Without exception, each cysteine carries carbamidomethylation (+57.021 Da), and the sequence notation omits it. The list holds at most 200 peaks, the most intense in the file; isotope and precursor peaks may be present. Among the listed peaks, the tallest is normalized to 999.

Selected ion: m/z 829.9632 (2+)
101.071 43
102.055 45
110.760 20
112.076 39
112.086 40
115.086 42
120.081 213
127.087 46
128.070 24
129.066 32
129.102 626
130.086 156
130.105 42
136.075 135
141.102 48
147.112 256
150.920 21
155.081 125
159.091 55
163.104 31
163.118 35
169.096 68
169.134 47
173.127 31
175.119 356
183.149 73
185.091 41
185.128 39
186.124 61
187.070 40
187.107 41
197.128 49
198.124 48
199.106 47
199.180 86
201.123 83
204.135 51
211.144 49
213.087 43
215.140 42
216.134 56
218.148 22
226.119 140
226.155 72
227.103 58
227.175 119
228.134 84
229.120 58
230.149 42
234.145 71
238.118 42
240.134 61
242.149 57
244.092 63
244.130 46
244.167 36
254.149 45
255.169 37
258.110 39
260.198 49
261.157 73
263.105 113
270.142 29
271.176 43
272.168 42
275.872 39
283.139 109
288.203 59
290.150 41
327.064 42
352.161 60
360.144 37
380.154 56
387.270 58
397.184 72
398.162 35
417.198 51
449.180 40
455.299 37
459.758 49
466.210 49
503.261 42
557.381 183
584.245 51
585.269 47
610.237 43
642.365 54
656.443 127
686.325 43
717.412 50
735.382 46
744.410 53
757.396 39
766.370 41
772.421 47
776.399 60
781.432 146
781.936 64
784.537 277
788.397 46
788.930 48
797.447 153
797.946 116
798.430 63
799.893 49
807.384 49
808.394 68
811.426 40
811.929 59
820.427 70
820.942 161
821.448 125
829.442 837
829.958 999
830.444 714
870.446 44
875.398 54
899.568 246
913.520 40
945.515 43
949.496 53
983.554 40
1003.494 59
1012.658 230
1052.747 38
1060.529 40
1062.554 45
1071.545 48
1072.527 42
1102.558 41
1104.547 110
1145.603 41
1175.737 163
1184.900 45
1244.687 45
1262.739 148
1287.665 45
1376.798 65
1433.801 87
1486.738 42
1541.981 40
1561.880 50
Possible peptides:
1. PGAGNSYLDKVGLVLR: 99%
Chemical formula: C74H123N21O22
Calculated mass: 1657.9152 Da
Bond coverage: 14 of 15
Precursor neutral mass: 1657.912 Da
Ion assignments:
175.12 → y1
784.54 → y7
899.57 → y8
1012.66 → y9
557.38 → y5
1175.74 → y10
1262.74 → y11
781.43 → y15++
226.12 → b3
136.08 → Imm-Y
656.44 → y6
155.08 → b2
283.14 → b4
1433.80 → y13
397.18 → b5
1376.80 → y12
781.94 → y15++ isotope
1003.49 → b10
288.20 → y2
387.27 → y3
380.15 → b5-NH3
875.40 → b9
744.41 → y14-NH3++
717.41 → y13++
1561.88 → y15
466.21 → b6-H2O
198.12 → a3
772.42 → y15-H2O++
127.09 → a2
271.18 → y2-NH3
1102.56 → b11
112.09 → Imm-R-NH3

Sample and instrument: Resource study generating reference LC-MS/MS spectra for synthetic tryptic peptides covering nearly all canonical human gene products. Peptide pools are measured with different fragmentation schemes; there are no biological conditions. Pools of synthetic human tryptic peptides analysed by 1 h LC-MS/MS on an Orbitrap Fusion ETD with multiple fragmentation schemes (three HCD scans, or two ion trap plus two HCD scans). Sample details: run type: standard. Fragmentation was done with HCD. The sample consists of synthetic peptides.